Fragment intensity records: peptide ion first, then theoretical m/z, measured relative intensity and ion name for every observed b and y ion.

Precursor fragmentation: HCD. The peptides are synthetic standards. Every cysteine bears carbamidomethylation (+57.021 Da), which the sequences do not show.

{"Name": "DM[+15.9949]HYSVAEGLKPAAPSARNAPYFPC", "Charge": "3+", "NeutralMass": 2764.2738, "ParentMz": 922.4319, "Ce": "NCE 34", "peaks": [
  {"mz": 179.048, "i": 280, "ion": "y1"},
  {"mz": 263.070, "i": 20, "ion": "b2"},
  {"mz": 276.101, "i": 999, "ion": "y2"},
  {"mz": 400.129, "i": 140, "ion": "b3"},
  {"mz": 423.170, "i": 80, "ion": "y3"},
  {"mz": 563.192, "i": 110, "ion": "b4"},
  {"mz": 586.233, "i": 50, "ion": "y4"},
  {"mz": 650.224, "i": 60, "ion": "b5"},
  {"mz": 683.286, "i": 20, "ion": "y5"},
  {"mz": 749.292, "i": 40, "ion": "b6"},
  {"mz": 820.329, "i": 50, "ion": "b7"},
  {"mz": 949.372, "i": 30, "ion": "b8"},
  {"mz": 1006.393, "i": 50, "ion": "b9"},
  {"mz": 1102.052, "i": 10, "ion": "y21²⁺"},
  {"mz": 1119.478, "i": 40, "ion": "b10"},
  {"mz": 1182.536, "i": 10, "ion": "y10"},
  {"mz": 1183.583, "i": 20, "ion": "y22²⁺"},
  {"mz": 1245.597, "i": 20, "ion": "b23²⁺"},
  {"mz": 1279.589, "i": 100, "ion": "y11"},
  {"mz": 1350.626, "i": 20, "ion": "y12"},
  {"mz": 1518.716, "i": 50, "ion": "y14"}
]}

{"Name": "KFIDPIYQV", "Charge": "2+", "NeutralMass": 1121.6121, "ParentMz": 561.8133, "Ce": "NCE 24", "peaks": [
  {"mz": 118.086, "i": 110, "ion": "y1"},
  {"mz": 246.145, "i": 210, "ion": "y2"},
  {"mz": 357.713, "i": 30, "ion": "b6²⁺"},
  {"mz": 389.255, "i": 90, "ion": "b3"},
  {"mz": 409.208, "i": 120, "ion": "y3"},
  {"mz": 439.245, "i": 160, "ion": "b7²⁺"},
  {"mz": 503.274, "i": 110, "ion": "b8²⁺"},
  {"mz": 504.282, "i": 170, "ion": "b4"},
  {"mz": 601.334, "i": 50, "ion": "b5"},
  {"mz": 619.345, "i": 90, "ion": "y5"},
  {"mz": 714.419, "i": 999, "ion": "b6"},
  {"mz": 734.372, "i": 40, "ion": "y6"},
  {"mz": 877.482, "i": 589, "ion": "b7"},
  {"mz": 1005.540, "i": 260, "ion": "b8"}
]}

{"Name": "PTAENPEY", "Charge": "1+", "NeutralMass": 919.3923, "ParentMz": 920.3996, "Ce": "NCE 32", "peaks": [
  {"mz": 182.081, "i": 10, "ion": "y1"},
  {"mz": 199.108, "i": 410, "ion": "b2"},
  {"mz": 270.145, "i": 250, "ion": "b3"},
  {"mz": 311.124, "i": 60, "ion": "y2"},
  {"mz": 399.187, "i": 779, "ion": "b4"},
  {"mz": 408.177, "i": 999, "ion": "y3"},
  {"mz": 513.230, "i": 659, "ion": "b5"},
  {"mz": 522.219, "i": 210, "ion": "y4"},
  {"mz": 610.283, "i": 80, "ion": "b6"},
  {"mz": 722.299, "i": 80, "ion": "y6"},
  {"mz": 739.326, "i": 80, "ion": "b7"}
]}

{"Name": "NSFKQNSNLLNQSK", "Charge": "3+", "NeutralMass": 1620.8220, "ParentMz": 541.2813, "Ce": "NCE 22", "peaks": [
  {"mz": 147.113, "i": 39, "ion": "y1"},
  {"mz": 202.082, "i": 294, "ion": "b2"},
  {"mz": 234.145, "i": 78, "ion": "y2"},
  {"mz": 295.169, "i": 59, "ion": "y5²⁺"},
  {"mz": 349.151, "i": 78, "ion": "b3"},
  {"mz": 351.711, "i": 98, "ion": "y6²⁺"},
  {"mz": 360.177, "i": 39, "ion": "b6²⁺"},
  {"mz": 362.203, "i": 59, "ion": "y3"},
  {"mz": 403.693, "i": 137, "ion": "b7²⁺"},
  {"mz": 408.732, "i": 39, "ion": "y7²⁺"},
  {"mz": 460.715, "i": 313, "ion": "b8²⁺"},
  {"mz": 476.246, "i": 685, "ion": "y4"},
  {"mz": 477.246, "i": 137, "ion": "b4"},
  {"mz": 517.257, "i": 372, "ion": "b9²⁺"},
  {"mz": 573.799, "i": 39, "ion": "b10²⁺"},
  {"mz": 589.330, "i": 999, "ion": "y5"},
  {"mz": 605.304, "i": 39, "ion": "b5"},
  {"mz": 637.347, "i": 196, "ion": "y11²⁺"},
  {"mz": 702.414, "i": 353, "ion": "y6"},
  {"mz": 710.881, "i": 588, "ion": "y12²⁺"},
  {"mz": 719.347, "i": 78, "ion": "b6"},
  {"mz": 754.397, "i": 176, "ion": "y13²⁺"},
  {"mz": 806.379, "i": 59, "ion": "b7"},
  {"mz": 816.457, "i": 196, "ion": "y7"},
  {"mz": 920.422, "i": 98, "ion": "b8"},
  {"mz": 1033.506, "i": 39, "ion": "b9"}
]}

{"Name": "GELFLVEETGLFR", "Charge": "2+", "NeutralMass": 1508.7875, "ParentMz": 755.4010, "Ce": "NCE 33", "peaks": [
  {"mz": 175.119, "i": 140, "ion": "y1"},
  {"mz": 187.071, "i": 310, "ion": "b2"},
  {"mz": 300.155, "i": 719, "ion": "b3"},
  {"mz": 322.187, "i": 110, "ion": "y2"},
  {"mz": 435.271, "i": 40, "ion": "y3"},
  {"mz": 447.224, "i": 230, "ion": "b4"},
  {"mz": 492.293, "i": 190, "ion": "y4"},
  {"mz": 560.308, "i": 100, "ion": "b5"},
  {"mz": 593.341, "i": 260, "ion": "y5"},
  {"mz": 659.376, "i": 30, "ion": "b6"},
  {"mz": 722.383, "i": 310, "ion": "y6"},
  {"mz": 851.426, "i": 899, "ion": "y7"},
  {"mz": 950.494, "i": 999, "ion": "y8"},
  {"mz": 1063.578, "i": 589, "ion": "y9"},
  {"mz": 1210.647, "i": 240, "ion": "y10"},
  {"mz": 1323.731, "i": 20, "ion": "y11"}
]}

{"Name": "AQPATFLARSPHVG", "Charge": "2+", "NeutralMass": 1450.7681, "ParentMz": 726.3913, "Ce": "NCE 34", "peaks": [
  {"mz": 200.103, "i": 500, "ion": "b2"},
  {"mz": 297.156, "i": 40, "ion": "b3"},
  {"mz": 312.167, "i": 70, "ion": "y3"},
  {"mz": 409.219, "i": 80, "ion": "y4"},
  {"mz": 542.799, "i": 70, "ion": "y10²⁺"},
  {"mz": 626.844, "i": 869, "ion": "y12²⁺"},
  {"mz": 639.341, "i": 110, "ion": "b12²⁺"},
  {"mz": 652.353, "i": 80, "ion": "y6"},
  {"mz": 723.390, "i": 260, "ion": "y7"},
  {"mz": 836.474, "i": 230, "ion": "y8"},
  {"mz": 983.542, "i": 300, "ion": "y9"},
  {"mz": 1084.590, "i": 420, "ion": "y10"},
  {"mz": 1155.627, "i": 170, "ion": "y11"},
  {"mz": 1252.680, "i": 999, "ion": "y12"}
]}

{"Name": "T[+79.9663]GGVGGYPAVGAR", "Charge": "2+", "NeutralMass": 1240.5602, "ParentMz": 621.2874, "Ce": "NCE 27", "peaks": [
  {"mz": 175.119, "i": 20, "ion": "y1"},
  {"mz": 239.043, "i": 80, "ion": "b2"},
  {"mz": 285.672, "i": 20, "ion": "y6²⁺"},
  {"mz": 296.064, "i": 120, "ion": "b3"},
  {"mz": 303.178, "i": 90, "ion": "y3"},
  {"mz": 395.133, "i": 40, "ion": "b4"},
  {"mz": 402.246, "i": 30, "ion": "y4"},
  {"mz": 452.154, "i": 10, "ion": "b5"},
  {"mz": 473.283, "i": 20, "ion": "y5"},
  {"mz": 473.759, "i": 80, "ion": "y10²⁺"},
  {"mz": 502.270, "i": 10, "ion": "y11²⁺"},
  {"mz": 570.336, "i": 579, "ion": "y6"},
  {"mz": 733.399, "i": 170, "ion": "y7"},
  {"mz": 790.421, "i": 290, "ion": "y8"},
  {"mz": 847.442, "i": 999, "ion": "y9"},
  {"mz": 946.510, "i": 280, "ion": "y10"},
  {"mz": 1003.532, "i": 10, "ion": "y11"},
  {"mz": 1060.553, "i": 40, "ion": "y12"}
]}

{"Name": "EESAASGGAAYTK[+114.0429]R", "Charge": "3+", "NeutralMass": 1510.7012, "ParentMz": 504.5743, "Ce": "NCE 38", "peaks": [
  {"mz": 175.119, "i": 210, "ion": "y1"},
  {"mz": 259.092, "i": 80, "ion": "b2"},
  {"mz": 259.656, "i": 10, "ion": "y3²⁺"},
  {"mz": 341.188, "i": 50, "ion": "y4²⁺"},
  {"mz": 346.124, "i": 20, "ion": "b3"},
  {"mz": 376.706, "i": 30, "ion": "y5²⁺"},
  {"mz": 412.225, "i": 30, "ion": "y6²⁺"},
  {"mz": 417.162, "i": 20, "ion": "b4"},
  {"mz": 417.257, "i": 160, "ion": "y2"},
  {"mz": 440.735, "i": 10, "ion": "y7²⁺"},
  {"mz": 469.246, "i": 20, "ion": "y8²⁺"},
  {"mz": 488.199, "i": 20, "ion": "b5"},
  {"mz": 512.762, "i": 20, "ion": "y9²⁺"},
  {"mz": 518.305, "i": 719, "ion": "y3"},
  {"mz": 681.368, "i": 999, "ion": "y4"},
  {"mz": 689.274, "i": 40, "ion": "b8"},
  {"mz": 752.405, "i": 739, "ion": "y5"},
  {"mz": 760.311, "i": 20, "ion": "b9"},
  {"mz": 823.442, "i": 200, "ion": "y6"},
  {"mz": 880.464, "i": 180, "ion": "y7"},
  {"mz": 937.485, "i": 300, "ion": "y8"},
  {"mz": 1024.517, "i": 200, "ion": "y9"},
  {"mz": 1095.554, "i": 50, "ion": "y10"}
]}

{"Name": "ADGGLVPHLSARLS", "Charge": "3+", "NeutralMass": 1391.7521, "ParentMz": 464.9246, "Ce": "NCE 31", "peaks": [
  {"mz": 110.071, "i": 40, "ion": "immonium H"},
  {"mz": 187.071, "i": 240, "ion": "b2"},
  {"mz": 244.093, "i": 20, "ion": "b3"},
  {"mz": 301.114, "i": 20, "ion": "b4"},
  {"mz": 375.235, "i": 20, "ion": "y3"},
  {"mz": 392.227, "i": 320, "ion": "y7²⁺"},
  {"mz": 440.754, "i": 999, "ion": "y8²⁺"},
  {"mz": 446.272, "i": 70, "ion": "y4"},
  {"mz": 490.288, "i": 150, "ion": "y9²⁺"},
  {"mz": 533.304, "i": 240, "ion": "y5"},
  {"mz": 546.830, "i": 20, "ion": "y10²⁺"},
  {"mz": 575.341, "i": 40, "ion": "y11²⁺"},
  {"mz": 603.851, "i": 140, "ion": "y12²⁺"},
  {"mz": 646.388, "i": 210, "ion": "y6"},
  {"mz": 661.365, "i": 70, "ion": "y13²⁺"},
  {"mz": 783.447, "i": 70, "ion": "y7"},
  {"mz": 880.500, "i": 519, "ion": "y8"},
  {"mz": 979.568, "i": 20, "ion": "y9"}
]}

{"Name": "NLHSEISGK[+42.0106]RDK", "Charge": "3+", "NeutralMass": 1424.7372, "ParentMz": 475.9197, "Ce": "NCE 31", "peaks": [
  {"mz": 147.113, "i": 140, "ion": "y1"},
  {"mz": 228.134, "i": 90, "ion": "b2"},
  {"mz": 262.140, "i": 20, "ion": "y2"},
  {"mz": 323.188, "i": 50, "ion": "y5²⁺"},
  {"mz": 365.193, "i": 80, "ion": "b3"},
  {"mz": 366.704, "i": 210, "ion": "y6²⁺"},
  {"mz": 418.241, "i": 20, "ion": "y3"},
  {"mz": 423.246, "i": 150, "ion": "y7²⁺"},
  {"mz": 452.225, "i": 40, "ion": "b4"},
  {"mz": 487.767, "i": 70, "ion": "y8²⁺"},
  {"mz": 531.283, "i": 609, "ion": "y9²⁺"},
  {"mz": 581.268, "i": 130, "ion": "b5"},
  {"mz": 588.346, "i": 20, "ion": "y4"},
  {"mz": 599.812, "i": 999, "ion": "y10²⁺"},
  {"mz": 640.323, "i": 20, "ion": "b11²⁺"},
  {"mz": 645.368, "i": 260, "ion": "y5"},
  {"mz": 656.354, "i": 60, "ion": "y11²⁺"},
  {"mz": 694.352, "i": 60, "ion": "b6"},
  {"mz": 732.400, "i": 470, "ion": "y6"},
  {"mz": 845.484, "i": 130, "ion": "y7"},
  {"mz": 974.527, "i": 90, "ion": "y8"},
  {"mz": 1061.559, "i": 130, "ion": "y9"}
]}

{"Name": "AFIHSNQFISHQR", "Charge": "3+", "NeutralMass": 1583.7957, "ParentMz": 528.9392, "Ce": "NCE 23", "peaks": [
  {"mz": 219.113, "i": 250, "ion": "b2"},
  {"mz": 399.698, "i": 125, "ion": "b7²⁺"},
  {"mz": 440.236, "i": 125, "ion": "y3"},
  {"mz": 473.233, "i": 250, "ion": "b8²⁺"},
  {"mz": 527.268, "i": 999, "ion": "y4"},
  {"mz": 558.781, "i": 500, "ion": "y9²⁺"},
  {"mz": 627.310, "i": 999, "ion": "y10²⁺"},
  {"mz": 640.353, "i": 375, "ion": "y5"},
  {"mz": 683.852, "i": 500, "ion": "y11²⁺"},
  {"mz": 798.389, "i": 250, "ion": "b7"},
  {"mz": 945.458, "i": 250, "ion": "b8"}
]}

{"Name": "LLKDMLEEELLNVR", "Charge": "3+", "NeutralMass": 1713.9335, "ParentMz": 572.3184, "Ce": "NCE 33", "peaks": [
  {"mz": 175.119, "i": 190, "ion": "y1"},
  {"mz": 227.175, "i": 210, "ion": "b2"},
  {"mz": 274.187, "i": 120, "ion": "y2"},
  {"mz": 307.703, "i": 30, "ion": "y5²⁺"},
  {"mz": 388.230, "i": 579, "ion": "y3"},
  {"mz": 422.236, "i": 20, "ion": "b7²⁺"},
  {"mz": 470.297, "i": 60, "ion": "b4"},
  {"mz": 486.757, "i": 40, "ion": "b8²⁺"},
  {"mz": 501.314, "i": 999, "ion": "y4"},
  {"mz": 551.278, "i": 30, "ion": "b9²⁺"},
  {"mz": 601.338, "i": 140, "ion": "b5"},
  {"mz": 614.398, "i": 669, "ion": "y5"},
  {"mz": 714.422, "i": 170, "ion": "b6"},
  {"mz": 743.441, "i": 430, "ion": "y6"},
  {"mz": 744.890, "i": 120, "ion": "y12²⁺"},
  {"mz": 843.464, "i": 130, "ion": "b7"},
  {"mz": 872.484, "i": 330, "ion": "y7"},
  {"mz": 972.507, "i": 100, "ion": "b8"},
  {"mz": 1001.526, "i": 110, "ion": "y8"},
  {"mz": 1101.550, "i": 160, "ion": "b9"},
  {"mz": 1214.634, "i": 30, "ion": "b10"},
  {"mz": 1245.651, "i": 20, "ion": "y10"},
  {"mz": 1360.678, "i": 20, "ion": "y11"}
]}